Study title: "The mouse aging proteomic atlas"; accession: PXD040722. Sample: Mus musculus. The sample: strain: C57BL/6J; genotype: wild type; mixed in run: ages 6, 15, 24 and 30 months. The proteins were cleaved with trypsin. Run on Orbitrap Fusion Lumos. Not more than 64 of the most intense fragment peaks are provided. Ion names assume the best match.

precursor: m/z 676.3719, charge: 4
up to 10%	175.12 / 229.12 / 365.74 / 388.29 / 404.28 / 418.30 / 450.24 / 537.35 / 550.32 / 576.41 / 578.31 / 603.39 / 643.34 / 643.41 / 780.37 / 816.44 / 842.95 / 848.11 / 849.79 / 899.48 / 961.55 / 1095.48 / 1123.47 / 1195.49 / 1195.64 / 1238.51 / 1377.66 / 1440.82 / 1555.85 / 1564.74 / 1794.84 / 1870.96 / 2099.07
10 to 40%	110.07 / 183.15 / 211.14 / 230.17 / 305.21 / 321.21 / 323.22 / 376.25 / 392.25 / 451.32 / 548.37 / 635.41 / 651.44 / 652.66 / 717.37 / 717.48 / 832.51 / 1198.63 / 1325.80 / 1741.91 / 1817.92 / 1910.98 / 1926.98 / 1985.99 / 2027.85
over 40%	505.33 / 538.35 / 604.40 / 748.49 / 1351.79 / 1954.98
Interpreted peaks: 451.32 -> y1 +K[TMTpro], 538.35 -> y2 +S, 651.44 -> y3 +L, 748.49 -> y4 +P, 1325.80 -> y10, 1440.82 -> y11 +D, 1555.85 -> y12 +D, 842.95 -> y13++ +E, 1741.91 -> y14 +G, 1870.96 -> y15 +E, 1985.99 -> y16 +D, 2099.07 -> y17 +I, 392.25 -> b1 +[TMTpro]-S, 505.33 -> b2 +L, 604.40 -> b3 +V, 717.48 -> b4 +I, 832.51 -> b5 +D, 961.55 -> b6 +E, 1377.66 -> b10, 1817.92 -> b15, 1954.98 -> b16 +H, 365.74 -> y4-H2O++, 576.41 -> a3, 1926.98 -> a16, 183.15 -> int(PL-CO), 211.14 -> int(PL), 229.12 -> int(ID), 110.07 -> H immonium, 305.21 -> intact tag
Likeliest peptide: [TMTpro]-SLVIDEGEDDLGRGGHPLSK[TMTpro]
Assignment confidence: near certain
Competing matches: -
Chemical formula: C104[13C]14H194N28[15N]4O39
Theoretical neutral mass: 2701.4532 Da
Backbone bonds with an ion: 15 of 19
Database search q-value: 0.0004
From protein: Copper chaperone for superoxide dismutase (Ccs, Q9WU84)
Protein positions: 197-216
Protein's organism: Mus musculus
Observed mass: 2701.458 Da
Order not shown by the fragments: L11-G15